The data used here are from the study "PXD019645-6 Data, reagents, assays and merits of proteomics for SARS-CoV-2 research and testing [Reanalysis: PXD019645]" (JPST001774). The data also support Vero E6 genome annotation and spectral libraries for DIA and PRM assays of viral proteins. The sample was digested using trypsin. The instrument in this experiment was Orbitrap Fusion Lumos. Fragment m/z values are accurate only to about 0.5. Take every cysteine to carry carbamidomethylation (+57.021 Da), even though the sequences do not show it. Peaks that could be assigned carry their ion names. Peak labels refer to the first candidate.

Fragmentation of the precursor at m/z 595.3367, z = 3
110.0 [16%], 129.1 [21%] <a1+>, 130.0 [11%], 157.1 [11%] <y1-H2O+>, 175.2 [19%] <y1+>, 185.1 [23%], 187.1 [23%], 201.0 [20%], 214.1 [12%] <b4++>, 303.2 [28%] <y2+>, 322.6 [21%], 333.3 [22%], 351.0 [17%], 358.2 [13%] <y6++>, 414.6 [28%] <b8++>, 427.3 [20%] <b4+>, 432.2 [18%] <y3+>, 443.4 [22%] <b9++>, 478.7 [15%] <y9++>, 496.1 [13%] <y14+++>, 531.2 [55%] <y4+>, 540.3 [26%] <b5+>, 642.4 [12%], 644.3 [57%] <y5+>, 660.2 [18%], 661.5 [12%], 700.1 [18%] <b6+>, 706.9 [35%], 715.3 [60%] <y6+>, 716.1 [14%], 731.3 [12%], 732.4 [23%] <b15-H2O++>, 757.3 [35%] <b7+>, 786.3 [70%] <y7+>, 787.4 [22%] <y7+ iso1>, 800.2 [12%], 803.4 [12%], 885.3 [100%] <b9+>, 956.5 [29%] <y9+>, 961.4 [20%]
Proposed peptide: RAAQLCGAGLAAIVEKR
How sure: 99%
Elemental formula: C75H134N26O22S; Calculated mass: 1782.9887 Da; Error: -0.2 ppm; Matched intensity: 70%; Bond coverage: 14 of 16; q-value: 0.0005; Neutral mass: 1782.988 Da; Order not shown by the fragments: R1-A3